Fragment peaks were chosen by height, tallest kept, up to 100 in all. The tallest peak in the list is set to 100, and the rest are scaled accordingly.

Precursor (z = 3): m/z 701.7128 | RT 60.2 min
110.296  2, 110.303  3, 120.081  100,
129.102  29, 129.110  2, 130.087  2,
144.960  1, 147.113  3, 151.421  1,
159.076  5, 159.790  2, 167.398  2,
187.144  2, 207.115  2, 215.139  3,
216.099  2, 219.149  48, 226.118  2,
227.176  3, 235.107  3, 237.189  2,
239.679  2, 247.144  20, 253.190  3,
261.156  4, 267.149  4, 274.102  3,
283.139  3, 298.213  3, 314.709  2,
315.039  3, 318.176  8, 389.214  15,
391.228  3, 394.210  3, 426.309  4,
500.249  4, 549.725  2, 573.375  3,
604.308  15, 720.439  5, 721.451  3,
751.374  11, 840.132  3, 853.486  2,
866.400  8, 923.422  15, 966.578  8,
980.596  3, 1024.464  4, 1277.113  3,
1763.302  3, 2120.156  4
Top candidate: VFFFKALLLTGDFSQAGNK (prob. 0.99)
Chemical formula: C101H151N23O26; Precursor error: -1.7 ppm; Taxon: Homo sapiens
Assigned peaks: 120.08 (imm(F)), 129.10 (y1-18), 130.09 (y1-17), 147.11 (y1), 159.08 (int. TG), 187.14 (int. LT-28), 215.14 (int. LT), 216.10 (int. SQ), 219.15 (a2), 227.18 (int. LL), 235.11 (int. FS), 247.14 (b2), 261.16 (y2), 274.10 (int. TGD), 298.21 (int. ALL), 318.18 (y3), 389.21 (y4), 394.21 (b3), 426.31 (int. KALL), 500.25 (y5-17), 604.31 (y6), 751.37 (y7), 853.49 (b7), 866.40 (y8), 923.42 (y9), 966.58 (b8), 1024.46 (y10)

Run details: The sample derives from Homo sapiens. Proteolysis was carried out with trypsin. The method of fragmentation was HCD.